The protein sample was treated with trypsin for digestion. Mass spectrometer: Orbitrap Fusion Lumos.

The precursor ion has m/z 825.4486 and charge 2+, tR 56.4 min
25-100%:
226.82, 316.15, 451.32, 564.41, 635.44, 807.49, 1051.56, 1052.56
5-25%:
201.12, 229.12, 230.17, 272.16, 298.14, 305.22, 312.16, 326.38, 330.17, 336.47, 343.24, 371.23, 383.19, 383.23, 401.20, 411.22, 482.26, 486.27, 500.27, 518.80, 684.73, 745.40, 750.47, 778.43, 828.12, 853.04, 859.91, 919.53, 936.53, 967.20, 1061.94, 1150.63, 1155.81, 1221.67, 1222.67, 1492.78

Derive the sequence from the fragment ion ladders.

Neutral mass 1648.883 Da (precursor m/z 825.4486, 2+).

Reading the y ions from the C-terminus, with water plus a proton (19.018) as the start:
y1 451.32: +432.30 = K(+304.21)
y2 564.41: +113.09 = L/I
y3 635.44: +71.03 = A
y4 750.47: +115.03 = D
y5 807.49: +57.02 = G
y6 936.53: +129.04 = E
y7 1051.56: +115.03 = D
y8 1150.63: +99.07 = V
y9 1221.67: +71.04 = A
Subtracting the last y ion from MH+: 428.22 = a gap of unknown composition

Reading from the N-terminal end, the b series starts at a proton (1.007):
b2 229.12: +228.11 = possibly D + L/I, or E + V, or M + P
b3 316.15: +87.03 = S
b5 500.27: +184.12 = possibly A + L/I

Between the cleavages of b 316.15 and y 1221.67, by the precursor mass: 113.08 = L/I

These singly charged ions give only part of the sequence: {228.11}SLAVDEGDALK[TMTpro]. I and L are not distinguished.

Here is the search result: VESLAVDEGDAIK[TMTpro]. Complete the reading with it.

- VE: calculated 228.111, observed 228.11
Total: 1648.884 Da calculated, 1648.883 Da from the precursor.

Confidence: near certain
Peaks accounted for:
m/z 201.12: a2
m/z 229.12: b2
m/z 272.16: internal-SLA
m/z 298.14: b3-18
m/z 305.22: intact tag
m/z 312.16: internal-ESL-18
m/z 316.15: b3
m/z 330.17: internal-ESL
m/z 371.23: internal-SLAV
m/z 401.20: internal-ESLA
m/z 411.22: b4-18
m/z 451.32: y1
m/z 482.26: b5-18
m/z 500.27: b5
m/z 564.41: y2
m/z 635.44: y3
m/z 750.47: y4
m/z 807.49: y5
m/z 936.53: y6
m/z 1051.56: y7
m/z 1150.63: y8
m/z 1221.67: y9
m/z 1222.67: y9+i